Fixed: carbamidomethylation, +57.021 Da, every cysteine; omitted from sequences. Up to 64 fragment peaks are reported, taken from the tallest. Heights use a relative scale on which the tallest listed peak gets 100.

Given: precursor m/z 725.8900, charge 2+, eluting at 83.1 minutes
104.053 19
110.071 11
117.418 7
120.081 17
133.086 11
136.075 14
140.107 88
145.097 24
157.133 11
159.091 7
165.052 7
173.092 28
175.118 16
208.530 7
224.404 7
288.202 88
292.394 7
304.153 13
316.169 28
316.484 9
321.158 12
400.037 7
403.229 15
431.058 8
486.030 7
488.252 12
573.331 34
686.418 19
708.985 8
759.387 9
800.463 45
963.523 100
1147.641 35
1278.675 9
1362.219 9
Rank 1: TAMK[Propionyl]YNLGLDLR
Posterior probability: 0.90
Formula: C64H107N17O19S; Calculated monoisotopic mass: 1449.7650 Da; Share of listed intensity explained: 65%; Backbone bonds with an ion: 9 of 11; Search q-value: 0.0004; Protein: Glutamate dehydrogenase 1, mitochondrial (Glud1, P26443); Protein's organism: Mus musculus; Neutral mass: 1449.765 Da
Annotation:
mz,ion
175.118,y1 +R
288.202,y2 +L
403.229,y3 +D
573.331,y5 +GL
686.418,y6 +L
800.463,y7 +N
963.523,y8 +Y
1147.641,y9 +K[Propionyl]
1278.675,y10 +M
173.092,b2 +TA
488.252,b4 +MK[Propionyl]
145.097,a2
316.169,internal-MK[Propionyl]
104.053,imm. M
136.075,imm. Y

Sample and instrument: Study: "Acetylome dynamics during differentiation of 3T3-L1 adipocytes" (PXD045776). Origin (species): Mus musculus. Recorded for this sample: strain: 3T3-L1; material: differentiating adipocyte cells; extract: acetyl-lysine peptide immunoaffinity enrichment. The proteins had been digested by trypsin. Source instrument: Q Exactive HF.